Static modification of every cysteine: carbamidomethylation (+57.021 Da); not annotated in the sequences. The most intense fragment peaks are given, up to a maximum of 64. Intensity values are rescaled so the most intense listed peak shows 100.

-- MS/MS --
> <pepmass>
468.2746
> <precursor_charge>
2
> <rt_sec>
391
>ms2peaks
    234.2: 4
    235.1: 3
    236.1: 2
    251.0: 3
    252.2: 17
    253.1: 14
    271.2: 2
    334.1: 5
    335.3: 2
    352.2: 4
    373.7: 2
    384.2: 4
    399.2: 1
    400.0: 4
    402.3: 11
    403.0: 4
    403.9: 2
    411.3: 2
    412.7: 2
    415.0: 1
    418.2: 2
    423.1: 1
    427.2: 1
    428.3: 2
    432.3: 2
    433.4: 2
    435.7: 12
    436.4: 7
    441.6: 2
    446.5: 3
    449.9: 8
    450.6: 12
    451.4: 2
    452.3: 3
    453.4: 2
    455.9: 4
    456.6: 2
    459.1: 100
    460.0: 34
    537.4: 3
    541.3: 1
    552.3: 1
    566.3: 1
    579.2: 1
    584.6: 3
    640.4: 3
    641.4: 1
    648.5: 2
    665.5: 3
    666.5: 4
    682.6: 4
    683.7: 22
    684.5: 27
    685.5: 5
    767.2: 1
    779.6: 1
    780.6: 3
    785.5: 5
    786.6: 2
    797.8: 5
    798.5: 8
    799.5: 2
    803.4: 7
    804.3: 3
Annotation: 234.2: y2-H2O, 252.2: y2, 253.1: b2, 334.1: b3-H2O, 352.2: b3, 452.3: y4, 459.1: parent-H2O^2+, 665.5: y6-H2O, 684.5: b6, 685.5: b6 13C, 785.5: b7, 786.6: b7 13C, 798.5: y7, 799.5: y7 13C
Peptide: HDVK[Label:2H(4)]AETK[Label:2H(4)] - confident
Matched intensity: 49% | Bonds covered: 6 of 7 | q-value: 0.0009 | Neutral mass: 934.535 Da | Order not shown by the fragments: A5-E6

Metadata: Taxonomy: Saccharomyces cerevisiae. The sample: material: whole cells; medium: SD medium pH 4.0 with arginine and lysine; time: 1 h; extract: SDS-PAGE gel slice, trypsin digest; silac mix: light untreated control and heavy 1 mM NaNO2. The protease here was trypsin. Peptides were fragmented with CID and the spectra were recorded on LTQ Orbitrap. The fragment scans are low resolution (about ±0.5 m/z).